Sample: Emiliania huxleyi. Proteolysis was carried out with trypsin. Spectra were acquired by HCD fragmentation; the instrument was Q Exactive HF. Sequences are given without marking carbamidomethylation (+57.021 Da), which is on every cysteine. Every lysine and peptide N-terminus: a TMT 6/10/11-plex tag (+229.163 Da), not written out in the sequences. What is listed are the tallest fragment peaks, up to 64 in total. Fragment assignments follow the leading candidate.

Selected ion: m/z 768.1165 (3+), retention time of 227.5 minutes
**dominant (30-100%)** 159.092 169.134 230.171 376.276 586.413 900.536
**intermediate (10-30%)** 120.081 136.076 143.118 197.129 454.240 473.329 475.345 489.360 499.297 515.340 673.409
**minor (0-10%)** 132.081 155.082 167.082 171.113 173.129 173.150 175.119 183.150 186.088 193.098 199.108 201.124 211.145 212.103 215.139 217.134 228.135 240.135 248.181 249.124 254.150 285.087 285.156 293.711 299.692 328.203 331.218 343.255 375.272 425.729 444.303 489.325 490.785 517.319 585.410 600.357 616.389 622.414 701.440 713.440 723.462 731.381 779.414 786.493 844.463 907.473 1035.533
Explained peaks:
376.276 y1 +K
489.360 y2 +L
586.413 y3 +P
293.711 y3++
701.440 y4 +D
331.218 b1 +T
444.303 b2 +L
515.340 b3 +A
616.389 b4 +T
673.409 b5 +G
786.493 b6 +L
900.536 b7 +N
143.118 GL-CO internal
169.134 PV-CO internal
171.113 GL internal
183.150 PL-CO internal
197.129 PV internal
211.145 PL internal
212.103 NP internal
228.135 LN internal
285.156 GLN internal
136.076 Y immonium
159.092 W immonium
230.171 tag ion
Peptide candidates:
#1 TLATGLNPVVGYWDPLK, probability 99%
Calculated mass: 2301.3138 Da
Bonds covered: 11 of 16
Neutral mass: 2301.328 Da